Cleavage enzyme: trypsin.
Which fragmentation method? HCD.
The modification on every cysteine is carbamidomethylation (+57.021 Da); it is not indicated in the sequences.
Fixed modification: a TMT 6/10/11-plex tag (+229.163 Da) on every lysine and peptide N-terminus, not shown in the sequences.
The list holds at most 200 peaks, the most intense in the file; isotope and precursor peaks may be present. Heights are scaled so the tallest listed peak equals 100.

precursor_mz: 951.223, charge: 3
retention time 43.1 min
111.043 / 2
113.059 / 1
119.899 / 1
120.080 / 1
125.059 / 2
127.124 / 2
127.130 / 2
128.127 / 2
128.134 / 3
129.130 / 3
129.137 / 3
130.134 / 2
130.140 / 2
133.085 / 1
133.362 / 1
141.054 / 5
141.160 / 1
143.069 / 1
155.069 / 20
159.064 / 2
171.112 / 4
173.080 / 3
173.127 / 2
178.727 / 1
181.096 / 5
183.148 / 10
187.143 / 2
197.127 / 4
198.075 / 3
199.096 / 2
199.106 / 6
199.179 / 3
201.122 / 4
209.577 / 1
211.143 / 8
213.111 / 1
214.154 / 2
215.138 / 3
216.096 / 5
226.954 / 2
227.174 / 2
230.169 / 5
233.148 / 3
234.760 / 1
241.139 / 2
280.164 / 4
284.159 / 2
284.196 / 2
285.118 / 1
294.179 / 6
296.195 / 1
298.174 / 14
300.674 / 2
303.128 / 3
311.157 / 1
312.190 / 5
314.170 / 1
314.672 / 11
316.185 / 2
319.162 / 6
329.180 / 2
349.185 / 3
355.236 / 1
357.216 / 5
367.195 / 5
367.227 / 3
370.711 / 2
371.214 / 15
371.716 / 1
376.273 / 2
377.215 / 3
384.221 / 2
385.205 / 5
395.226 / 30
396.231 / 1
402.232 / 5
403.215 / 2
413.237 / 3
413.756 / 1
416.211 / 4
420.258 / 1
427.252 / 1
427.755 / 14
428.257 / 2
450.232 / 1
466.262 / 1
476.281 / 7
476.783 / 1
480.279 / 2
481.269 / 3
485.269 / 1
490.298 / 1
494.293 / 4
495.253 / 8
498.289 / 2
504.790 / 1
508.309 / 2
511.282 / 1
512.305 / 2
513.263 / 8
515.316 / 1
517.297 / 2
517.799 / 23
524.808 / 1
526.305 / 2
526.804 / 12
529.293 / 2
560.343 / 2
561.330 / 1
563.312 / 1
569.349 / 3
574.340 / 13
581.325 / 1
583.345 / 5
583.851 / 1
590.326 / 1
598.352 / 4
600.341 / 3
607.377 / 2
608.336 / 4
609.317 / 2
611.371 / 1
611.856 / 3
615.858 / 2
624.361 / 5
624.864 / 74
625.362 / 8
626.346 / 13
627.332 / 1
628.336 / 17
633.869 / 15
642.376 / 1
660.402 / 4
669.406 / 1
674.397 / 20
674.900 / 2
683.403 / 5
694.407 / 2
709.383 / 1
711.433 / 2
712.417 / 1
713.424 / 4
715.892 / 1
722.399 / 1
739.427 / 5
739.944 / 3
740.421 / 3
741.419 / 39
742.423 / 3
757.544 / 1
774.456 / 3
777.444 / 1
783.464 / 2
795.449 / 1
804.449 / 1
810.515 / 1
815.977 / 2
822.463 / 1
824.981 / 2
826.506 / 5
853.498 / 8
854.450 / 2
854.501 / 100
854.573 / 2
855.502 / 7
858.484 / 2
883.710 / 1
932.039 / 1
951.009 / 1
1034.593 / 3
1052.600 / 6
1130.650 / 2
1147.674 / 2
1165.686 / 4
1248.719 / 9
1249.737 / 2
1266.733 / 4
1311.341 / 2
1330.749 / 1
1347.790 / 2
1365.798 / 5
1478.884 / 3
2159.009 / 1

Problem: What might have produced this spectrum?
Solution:
  HNFILPTLTVLSTLTLPLSSQLIT [secure, 99%]

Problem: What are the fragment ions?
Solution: 233.148 = y2 +IT, 858.484 = y8, 367.227 = b1 +H, 481.269 = b2 +N, 241.139 = b2++, 628.336 = b3 +F, 314.672 = b3++, 741.419 = b4 +I, 371.214 = b4++, 854.501 = b5 +L, 427.755 = b5++, 476.281 = b6++ +P, 1052.600 = b7 +T, 526.804 = b7++, 1165.686 = b8 +L, 583.345 = b8++, 1266.733 = b9 +T, 633.869 = b9++, 1365.798 = b10 +V, 683.403 = b10++, 1478.884 = b11 +L, 739.944 = b11++, 783.464 = b12++ +S, 215.138 = y2-H2O, 1034.593 = b7-H2O, 517.799 = b7-H2O++, 1147.674 = b8-H2O, 574.340 = b8-H2O++, 1248.719 = b9-H2O, 624.864 = b9-H2O++, 1347.790 = b10-H2O, 674.397 = b10-H2O++, 774.456 = b12-H2O++, 824.981 = b13-H2O++, 932.039 = b15-H2O++, 600.341 = a3, 713.424 = a4, 826.506 = a5, 171.112 = internal PT-CO, 173.127 = internal TV-CO, 181.096 = internal PT-H2O, 183.148 = internal LP-CO, 199.106 = internal PT, 199.179 = internal IL-CO, 201.122 = internal TV, 211.143 = internal LP, 216.096 = internal SQ, 227.174 = internal IL, 280.164 = internal PLS-H2O, 285.118 = internal SSQ-H2O, 294.179 = internal LPT-H2O, 298.174 = internal PLS, 303.128 = internal SSQ, 312.190 = internal LPT, 316.185 = internal TLT, 329.180 = internal SQL, 385.205 = internal PLSS, 403.215 = internal STLT, 413.237 = internal PTLT, 416.211 = internal LSSQ, 512.305 = internal PTLTV, 513.263 = internal PLSSQ, 626.346 = internal PLSSQL, 120.080 = imm(F), 230.169 = tag ion, 127.124 = reporter ion, 127.130 = reporter ion, 128.127 = reporter ion, 128.134 = reporter ion, 129.130 = reporter ion, 129.137 = reporter ion, 130.134 = reporter ion, 130.140 = reporter ion, 371.716 = b4++ M+1, 428.257 = b5++ M+1, 476.783 = b6++ M+1, 583.851 = b8++ M+1, 625.362 = b9-H2O++ M+1, 674.900 = b10-H2O++ M+1, 742.423 = b4 M+1, 855.502 = b5 M+1

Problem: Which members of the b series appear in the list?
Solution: b1, b2, b3, b4, b5, b6, b7, b8, b9, b10, b11 and b12.

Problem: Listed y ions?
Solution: y2 and y8.